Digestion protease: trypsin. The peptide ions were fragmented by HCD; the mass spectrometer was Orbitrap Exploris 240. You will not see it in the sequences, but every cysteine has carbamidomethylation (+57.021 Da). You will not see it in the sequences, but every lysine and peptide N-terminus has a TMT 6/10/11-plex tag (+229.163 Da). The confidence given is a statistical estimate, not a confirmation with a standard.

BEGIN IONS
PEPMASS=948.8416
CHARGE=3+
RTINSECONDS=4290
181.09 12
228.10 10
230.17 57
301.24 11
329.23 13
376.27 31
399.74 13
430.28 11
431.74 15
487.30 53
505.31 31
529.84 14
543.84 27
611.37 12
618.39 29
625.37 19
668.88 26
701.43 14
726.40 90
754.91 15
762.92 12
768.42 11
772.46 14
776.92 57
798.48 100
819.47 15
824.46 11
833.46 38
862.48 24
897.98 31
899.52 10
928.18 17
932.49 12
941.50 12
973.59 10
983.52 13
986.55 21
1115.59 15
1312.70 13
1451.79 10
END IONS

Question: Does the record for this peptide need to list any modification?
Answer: Yep: oxidation on M16.

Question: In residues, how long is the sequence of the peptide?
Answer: 19 residues long.

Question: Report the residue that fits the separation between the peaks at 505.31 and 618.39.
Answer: For a gap of 113.08, the match is leucine or isoleucine (L/I), with residue mass 113.08.

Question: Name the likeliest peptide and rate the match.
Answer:
#1 VTGKEIYSDTLESTPM[+15.9949]LEK, probability 99%

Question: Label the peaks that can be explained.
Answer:
ion	m/z
y1	376.27
y2	505.31
y3	618.39
y5	862.48
y5++	431.74
b1	329.23
b2	430.28
b3	487.30
b5	973.59
b6++	543.84
b7++	625.37
b8++	668.88
b9	1451.79
b9++	726.40
b10++	776.92
b11++	833.46
b12++	897.98
b13++	941.50
y4-CH4SO	701.43
y5-CH4SO	798.48
y5-CH4SO++	399.74
y6-CH4SO	899.52
y7-CH4SO	986.55
y8-CH4SO	1115.59
b11-H2O++	824.46
b13-H2O++	932.49
b14-NH3++	983.52
a1	301.24
tag ion	230.17